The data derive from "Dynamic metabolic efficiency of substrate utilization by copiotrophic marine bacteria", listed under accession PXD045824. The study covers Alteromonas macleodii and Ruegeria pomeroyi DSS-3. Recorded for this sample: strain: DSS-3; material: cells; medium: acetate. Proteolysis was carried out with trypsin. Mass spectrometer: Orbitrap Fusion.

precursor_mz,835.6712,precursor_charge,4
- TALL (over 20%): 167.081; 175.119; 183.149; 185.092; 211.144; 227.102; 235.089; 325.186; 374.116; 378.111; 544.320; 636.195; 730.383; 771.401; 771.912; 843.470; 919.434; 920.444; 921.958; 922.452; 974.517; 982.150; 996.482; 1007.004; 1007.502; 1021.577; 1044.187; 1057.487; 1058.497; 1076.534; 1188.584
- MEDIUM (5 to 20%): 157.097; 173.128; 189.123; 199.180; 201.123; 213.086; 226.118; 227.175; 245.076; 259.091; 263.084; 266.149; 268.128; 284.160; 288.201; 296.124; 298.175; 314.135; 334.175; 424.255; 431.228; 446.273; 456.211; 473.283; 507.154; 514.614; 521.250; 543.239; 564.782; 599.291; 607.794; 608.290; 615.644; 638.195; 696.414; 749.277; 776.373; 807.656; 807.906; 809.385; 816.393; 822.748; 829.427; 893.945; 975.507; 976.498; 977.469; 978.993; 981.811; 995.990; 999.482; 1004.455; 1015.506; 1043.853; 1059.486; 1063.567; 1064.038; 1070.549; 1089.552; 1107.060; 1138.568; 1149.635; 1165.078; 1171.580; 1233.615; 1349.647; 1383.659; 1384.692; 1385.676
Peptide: IPSVFVMTHDSIGLGEDGPTHQPVEHLAISR - very strong, 99%
Calculated mass: 3338.6718 Da
Precursor mass error: -4.8 ppm
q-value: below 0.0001
Species: Ruegeria pomeroyi
Precursor neutral mass: 3338.656 Da
Stretches of unproven order: I1-P2, V6-D10, G15-D17, G18-H21, P23-E25, H26-L27, A28-S30
Peaks accounted for:
- y1, 175.119
- y4, 446.273
- y6, 696.414
- y9, 1021.577
- y10, 1149.635
- y14^2, 771.401
- y14^3, 514.614
- y17^2, 921.958
- y19^2, 1007.004
- y20^2, 1063.567
- y21^2, 1107.060
- y27^3, 981.811
- y29^3, 1043.853
- b2, 211.144
- b3, 298.175
- b5, 544.320
- b11^2, 607.794
- b13, 1384.692
- b18-H2O^2, 919.434
- a2, 183.149
- PSV-H2O internal, 266.149
- PSV internal, 284.160
- QPV internal, 325.186
- SVF internal, 334.175
- PSVF internal, 431.228
- y17^2 13C, 922.452
- y27^3 13C, 982.150
- y19^2 13C, 1007.502
- y29^3 13C, 1044.187
Likely co-fragmented peptide: GAPLNVPVKDDNFYMLGEAGQIR (3+, m/z 835.42): b3 226.118, y2 288.201, y4 473.283, y7 730.383, y8 843.470